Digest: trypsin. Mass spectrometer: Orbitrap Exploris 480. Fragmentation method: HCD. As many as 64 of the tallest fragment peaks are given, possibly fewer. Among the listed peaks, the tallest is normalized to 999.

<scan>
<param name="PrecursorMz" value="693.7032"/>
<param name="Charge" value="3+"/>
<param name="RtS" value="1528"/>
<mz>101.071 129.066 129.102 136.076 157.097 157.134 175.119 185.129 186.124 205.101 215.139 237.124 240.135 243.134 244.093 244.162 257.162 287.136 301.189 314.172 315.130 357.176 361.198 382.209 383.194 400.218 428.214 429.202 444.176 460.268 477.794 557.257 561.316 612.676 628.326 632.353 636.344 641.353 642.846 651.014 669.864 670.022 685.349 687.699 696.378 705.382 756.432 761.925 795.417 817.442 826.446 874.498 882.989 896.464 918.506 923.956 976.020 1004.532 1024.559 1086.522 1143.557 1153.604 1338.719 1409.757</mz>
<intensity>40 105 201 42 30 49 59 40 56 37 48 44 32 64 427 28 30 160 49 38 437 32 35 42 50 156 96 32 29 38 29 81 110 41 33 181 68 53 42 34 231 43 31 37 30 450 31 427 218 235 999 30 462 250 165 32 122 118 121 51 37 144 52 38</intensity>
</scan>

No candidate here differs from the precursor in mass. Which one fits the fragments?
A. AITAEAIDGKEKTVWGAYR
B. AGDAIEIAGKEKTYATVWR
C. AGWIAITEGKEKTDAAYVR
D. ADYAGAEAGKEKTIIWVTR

Selected: B, AGDAIEIAGKEKTYATVWR.

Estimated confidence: confident
Peak identities:
- 175.119: y1
- 361.198: y2
- 460.268: y3
- 561.316: y4
- 632.353: y5
- 795.417: y6
- 896.464: y7
- 1024.559: y8
- 1153.604: y9
- 641.353: y10^2
- 1338.719: y11
- 669.864: y11^2
- 1409.757: y12
- 705.382: y12^2
- 761.925: y13^2
- 826.446: y14^2
- 882.989: y15^2
- 918.506: y16^2
- 612.676: y16^3
- 976.020: y17^2
- 651.014: y17^3
- 1004.532: y18^2
- 670.022: y18^3
- 129.066: b2
- 244.093: b3
- 315.130: b4
- 428.214: b5
- 557.257: b6
- 642.846: b13^2
- 696.378: y12-H2O^2
- 817.442: y14-H2O^2
- 101.071: a2
- 287.136: a4
- 400.218: a5
- 687.699: prec-H2O^3
- 157.134: internal AI-CO
- 185.129: internal AI
- 186.124: internal GK
- 215.139: internal IE-CO
- 243.134: internal IE
- 257.162: internal AGK
- 314.172: internal AIE
- 357.176: internal GDAI
- 429.202: internal DAIE
- 136.076: Imm-Y